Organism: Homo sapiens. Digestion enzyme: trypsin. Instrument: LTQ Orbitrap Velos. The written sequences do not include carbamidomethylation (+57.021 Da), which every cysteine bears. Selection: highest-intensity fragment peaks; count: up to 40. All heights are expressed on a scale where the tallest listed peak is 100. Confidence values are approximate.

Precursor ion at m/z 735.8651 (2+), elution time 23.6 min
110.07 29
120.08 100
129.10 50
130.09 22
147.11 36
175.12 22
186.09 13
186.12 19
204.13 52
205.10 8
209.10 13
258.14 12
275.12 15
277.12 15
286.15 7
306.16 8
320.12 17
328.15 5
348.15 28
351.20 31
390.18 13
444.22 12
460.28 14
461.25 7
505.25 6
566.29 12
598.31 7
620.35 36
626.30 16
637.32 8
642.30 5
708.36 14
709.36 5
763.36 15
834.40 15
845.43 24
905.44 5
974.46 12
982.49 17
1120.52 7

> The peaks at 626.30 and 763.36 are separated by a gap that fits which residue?
The spacing of 137.06 matches histidine (H), whose residue mass is 137.06.

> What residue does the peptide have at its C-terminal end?
Lysine, i.e. K.

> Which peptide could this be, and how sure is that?
FGQGVHHAASQFGK
Estimated probability: 99%

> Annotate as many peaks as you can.
147.11 y1
204.13 y2
351.20 y3
566.29 y5
637.32 y6
708.36 y7
845.43 y8
982.49 y9
205.10 b2
390.18 b4
626.30 b6
763.36 b7
834.40 b8
905.44 b9
1120.52 b11
129.10 y1-H2O
130.09 y1-NH3
186.12 y2-H2O
461.25 y4-H2O
444.22 b9-H2O++
974.46 b10-H2O
598.31 a6
186.09 GQ internal
209.10 HA internal
275.12 HH internal
110.07 immonium H
120.08 immonium F